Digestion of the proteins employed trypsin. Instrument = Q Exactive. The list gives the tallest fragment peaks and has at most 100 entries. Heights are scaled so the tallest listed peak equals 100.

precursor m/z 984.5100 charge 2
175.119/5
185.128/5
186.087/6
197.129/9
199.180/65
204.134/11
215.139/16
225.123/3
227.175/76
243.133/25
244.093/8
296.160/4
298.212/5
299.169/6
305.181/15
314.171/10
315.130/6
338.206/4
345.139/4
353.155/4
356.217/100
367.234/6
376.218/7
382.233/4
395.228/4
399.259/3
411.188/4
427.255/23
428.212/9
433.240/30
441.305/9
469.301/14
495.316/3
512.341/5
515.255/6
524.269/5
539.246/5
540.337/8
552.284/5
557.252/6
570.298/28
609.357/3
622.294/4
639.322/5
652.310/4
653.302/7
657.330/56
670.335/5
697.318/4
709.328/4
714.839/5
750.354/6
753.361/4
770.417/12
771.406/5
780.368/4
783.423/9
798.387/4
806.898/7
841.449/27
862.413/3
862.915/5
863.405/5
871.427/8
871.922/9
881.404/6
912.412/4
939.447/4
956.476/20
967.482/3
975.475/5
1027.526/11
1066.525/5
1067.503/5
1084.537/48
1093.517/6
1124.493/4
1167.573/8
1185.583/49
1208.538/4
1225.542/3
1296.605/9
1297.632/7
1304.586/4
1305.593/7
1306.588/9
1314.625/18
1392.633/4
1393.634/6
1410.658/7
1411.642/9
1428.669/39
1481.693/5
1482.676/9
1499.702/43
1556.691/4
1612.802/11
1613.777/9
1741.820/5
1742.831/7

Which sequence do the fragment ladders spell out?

The neutral mass of the precursor (m/z 984.5100, 2+) is 1967.005 Da.

The y series goes from the C-terminus, and its starting value is water plus a proton (19.018):
y2 204.134: +185.116 = tentatively G + K, order unknown
y3 305.181: +101.047 = T
y4 376.218: +71.037 = A
y5 433.240: +57.022 = G
y6 570.298: +137.058 = H
y7 657.330: +87.032 = S
y8 770.417: +113.087 = L/I
y9 841.449: +71.032 = A
y10 956.476: +115.027 = D
y ion 1084.537: +128.061 = tentatively Q, or A + G, order unknown
y ion 1185.583: +101.046 = T
y ion 1314.625: +129.042 = E
y ion 1428.669: +114.044 = N
y ion 1499.702: +71.033 = A
y ion 1612.802: +113.100 = L/I
End of the y ladder to MH+: 355.21 = an unassigned stretch

With a proton (1.007) as the starting point, the b ladder from the N-terminus reads:
b2 227.175: +226.168 = tentatively L/I + L/I
b3 356.217: +129.042 = E
b4 469.301: +113.084 = L/I
b5 540.337: +71.036 = A
b7 783.423: +243.086 = tentatively D + Q, or E + N, or G + W, order unknown

The steps fix [gap 226.168]ELANET[gap 128.061]DALSHGAT[gap 185.116], where a mass stands for residues that they leave open. Any L could be I.

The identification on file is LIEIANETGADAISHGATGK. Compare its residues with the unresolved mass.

The gap of 226.168 is LI, calculated 226.168.
The gap of 128.061 is GA, calculated 128.059.
The gap of 185.116 is GK, calculated 185.116.
Total: 1966.996 Da calculated, 1967.005 Da from the precursor.

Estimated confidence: 0.99
Peak assignments: b3 = 356.217; b2 = 227.175; a2 = 199.180; y7 = 657.330; y13 = 1185.583; y12 = 1084.537; y16 = 1499.702; y15 = 1428.669; y5 = 433.240; y6 = 570.298; y9 = 841.449; internal IE = 243.133; internal IEIA = 427.255; y10 = 956.476; y14 = 1314.625; internal IE-CO = 215.139; y3 = 305.181; b4 = 469.301; y8 = 770.417; y17 = 1612.802; y2 = 204.134; internal EIA = 314.171; internal EIAN = 428.212; y18 2+ isotope = 871.922; y14-H2O = 1296.605; y16-NH3 = 1482.676; y15-NH3 = 1411.642; b7 = 783.423; a4 = 441.305; y13-H2O = 1167.573; b5 = 540.337; y18 2+ = 871.427; internal NE = 244.093; y4 = 376.218; y15-H2O = 1410.658; y17 2+ = 806.898; y18 isotope = 1742.831; internal AN = 186.087; internal IAN = 299.169; y16 2+ = 750.354; internal ANE = 315.130; y18 = 1741.820; y12-H2O = 1066.525; internal IA = 185.128; y12-NH3 = 1067.503; y7-H2O = 639.322; y15 2+ = 714.839; y18-H2O 2+ isotope = 862.915; y6-H2O = 552.284; a5 = 512.341; y16-H2O = 1481.693; y10-NH3 = 939.447; internal SHGA = 353.155; internal NET = 345.139; internal EIA-H2O = 296.160; y17-NH3 2+ = 798.387; b3-H2O = 338.206; y18-H2O 2+ = 862.413; internal IE-H2O = 225.123